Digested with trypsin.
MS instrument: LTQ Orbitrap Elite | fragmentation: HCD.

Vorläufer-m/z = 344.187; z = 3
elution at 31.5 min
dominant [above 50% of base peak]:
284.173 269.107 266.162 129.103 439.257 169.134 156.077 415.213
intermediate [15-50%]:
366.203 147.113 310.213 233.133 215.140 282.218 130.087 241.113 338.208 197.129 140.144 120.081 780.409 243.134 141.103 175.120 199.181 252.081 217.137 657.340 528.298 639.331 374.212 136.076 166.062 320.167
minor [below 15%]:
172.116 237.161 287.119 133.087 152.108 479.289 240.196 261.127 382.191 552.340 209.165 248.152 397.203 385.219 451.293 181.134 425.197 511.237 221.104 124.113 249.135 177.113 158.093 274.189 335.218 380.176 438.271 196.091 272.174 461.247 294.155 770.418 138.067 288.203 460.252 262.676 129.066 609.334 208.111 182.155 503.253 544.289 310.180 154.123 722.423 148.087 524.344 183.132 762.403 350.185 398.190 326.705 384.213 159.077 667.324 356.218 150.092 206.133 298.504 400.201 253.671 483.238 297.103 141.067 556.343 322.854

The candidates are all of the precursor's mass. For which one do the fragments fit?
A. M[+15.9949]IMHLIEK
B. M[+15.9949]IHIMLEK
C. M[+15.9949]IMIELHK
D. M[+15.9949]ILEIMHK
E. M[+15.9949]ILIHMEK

D, i.e. M[+15.9949]ILEIMHK.

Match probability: 99%
Fragment ions:
129.103 y1-H2O
130.087 y1-NH3
147.113 y1
197.129 b2-CH4SO
208.111 y3++
233.133 a2
261.127 b2
266.162 y2-H2O
284.173 y2
310.213 b3-CH4SO
320.167 y5-H2O++
322.854 precursor-CH4SO+++
338.208 int(ILE-H2O)
356.218 int(ILE)
374.212 b3
382.191 int(IMH)
397.203 y3-H2O
398.190 y3-NH3
415.213 y3
439.257 b4-CH4SO
503.253 b4
511.237 int(EIMH)
528.298 y4
552.340 b5-CH4SO
639.331 y5-H2O
657.340 y5
770.418 y6